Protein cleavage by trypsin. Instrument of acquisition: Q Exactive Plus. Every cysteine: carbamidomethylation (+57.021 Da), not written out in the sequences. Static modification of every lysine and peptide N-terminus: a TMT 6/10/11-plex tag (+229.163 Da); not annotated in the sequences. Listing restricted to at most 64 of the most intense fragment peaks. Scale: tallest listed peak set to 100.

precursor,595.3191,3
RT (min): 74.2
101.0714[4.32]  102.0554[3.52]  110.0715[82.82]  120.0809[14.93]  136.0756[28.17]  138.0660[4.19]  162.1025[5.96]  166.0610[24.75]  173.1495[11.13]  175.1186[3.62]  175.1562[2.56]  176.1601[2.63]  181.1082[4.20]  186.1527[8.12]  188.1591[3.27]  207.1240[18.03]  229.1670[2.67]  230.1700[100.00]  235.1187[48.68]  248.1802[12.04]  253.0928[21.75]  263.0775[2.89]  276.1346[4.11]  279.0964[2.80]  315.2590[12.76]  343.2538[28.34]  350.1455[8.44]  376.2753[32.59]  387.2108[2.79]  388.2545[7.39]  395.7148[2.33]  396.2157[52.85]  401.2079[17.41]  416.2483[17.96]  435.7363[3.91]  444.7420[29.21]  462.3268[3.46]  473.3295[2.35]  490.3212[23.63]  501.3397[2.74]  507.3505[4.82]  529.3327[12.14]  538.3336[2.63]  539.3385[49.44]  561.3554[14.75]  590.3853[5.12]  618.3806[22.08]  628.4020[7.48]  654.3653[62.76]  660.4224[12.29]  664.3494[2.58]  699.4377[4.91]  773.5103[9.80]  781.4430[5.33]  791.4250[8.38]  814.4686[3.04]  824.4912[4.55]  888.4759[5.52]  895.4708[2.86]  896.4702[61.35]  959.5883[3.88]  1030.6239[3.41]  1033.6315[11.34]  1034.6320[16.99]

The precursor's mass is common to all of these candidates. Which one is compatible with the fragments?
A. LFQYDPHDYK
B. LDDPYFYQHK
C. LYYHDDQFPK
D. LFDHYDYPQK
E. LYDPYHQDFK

Candidate A.

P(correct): 0.99
Annotation:
376.2753	y(1)
539.3385	y(2)
654.3653	y(3)
791.4250	y(4)
396.2157	y(4)^2+
888.4759	y(5)
444.7420	y(5)^2+
343.2538	b(1)
490.3212	b(2)
618.3806	b(3)
781.4430	b(4)
896.4702	b(5)
387.2108	y(4)-H2O^2+
435.7363	y(5)-H2O^2+
315.2590	a(1)
462.3268	a(2)
590.3853	a(3)
207.1240	PH-CO internal
235.1187	PH internal
253.0928	HD internal
276.1346	FQ internal
279.0964	YD internal
350.1455	DPH internal
101.0714	imm. Q
110.0715	imm. H
120.0809	imm. F
136.0756	imm. Y
230.1700	whole tag